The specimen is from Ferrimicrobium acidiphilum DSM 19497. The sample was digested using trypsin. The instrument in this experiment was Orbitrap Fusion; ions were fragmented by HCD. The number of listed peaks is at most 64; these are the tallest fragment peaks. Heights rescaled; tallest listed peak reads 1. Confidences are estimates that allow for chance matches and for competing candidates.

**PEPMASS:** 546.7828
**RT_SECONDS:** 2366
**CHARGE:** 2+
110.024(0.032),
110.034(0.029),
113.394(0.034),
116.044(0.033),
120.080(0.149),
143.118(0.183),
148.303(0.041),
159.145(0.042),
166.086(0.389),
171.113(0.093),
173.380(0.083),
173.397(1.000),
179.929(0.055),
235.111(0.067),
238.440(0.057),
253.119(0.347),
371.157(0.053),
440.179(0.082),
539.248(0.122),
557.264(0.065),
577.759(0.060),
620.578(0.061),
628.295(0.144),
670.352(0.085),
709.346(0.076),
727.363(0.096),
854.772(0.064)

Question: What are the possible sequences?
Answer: AVSGPTDVLSF 99%

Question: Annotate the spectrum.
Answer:
ion	m/z
y1 +F	166.086
y2 +S	253.119
b2 +AV	171.113
b7	628.295
b8 +V	727.363
y2-H2O	235.111
a2	143.118
int. GPTD	371.157
immonium F	120.080